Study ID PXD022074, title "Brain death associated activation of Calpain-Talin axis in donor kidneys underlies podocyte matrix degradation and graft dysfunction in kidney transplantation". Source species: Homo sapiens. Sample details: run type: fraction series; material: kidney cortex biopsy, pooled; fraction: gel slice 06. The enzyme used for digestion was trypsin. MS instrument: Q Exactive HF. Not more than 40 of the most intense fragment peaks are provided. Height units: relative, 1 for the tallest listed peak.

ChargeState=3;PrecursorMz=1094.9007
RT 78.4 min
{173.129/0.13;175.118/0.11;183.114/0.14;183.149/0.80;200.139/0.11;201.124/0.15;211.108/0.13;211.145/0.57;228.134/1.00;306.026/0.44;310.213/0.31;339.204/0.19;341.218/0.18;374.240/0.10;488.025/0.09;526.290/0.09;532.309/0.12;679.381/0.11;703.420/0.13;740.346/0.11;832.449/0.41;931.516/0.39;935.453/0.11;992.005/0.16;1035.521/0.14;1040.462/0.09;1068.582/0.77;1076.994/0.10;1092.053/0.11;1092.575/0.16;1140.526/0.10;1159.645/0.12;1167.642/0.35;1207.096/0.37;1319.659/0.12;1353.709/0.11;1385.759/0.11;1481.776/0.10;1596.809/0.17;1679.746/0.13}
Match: LNLSSNQITELSLC(cam)IDQWVHVETLNLSR, probability 0.99
Formula: C142H232N40O47S
Calculated mass: 3281.6714 Da
Share of listed intensity explained: 59%
Backbone bonds with an ion: 16 of 27
Protein: Protein flightless-1 homolog (FLII, Q13045)
Residues: 251-278
Protein's organism: Homo sapiens
Peak identities:
b2	228.134
y9	1068.582
y7	832.449
y8	931.516
y20++	1207.096
y10	1167.642
b3	341.218
y13	1596.809
y16++	992.005
int(LS)	201.124
y17++	1035.521
int(LS-H2O)	183.114
y6	703.420
int(LS-CO)	173.129
b2-NH3	211.108
y11	1353.709
y18++	1092.053
b7-NH3	740.346
a2	200.139
y1	175.118
y15++	935.453
y12	1481.776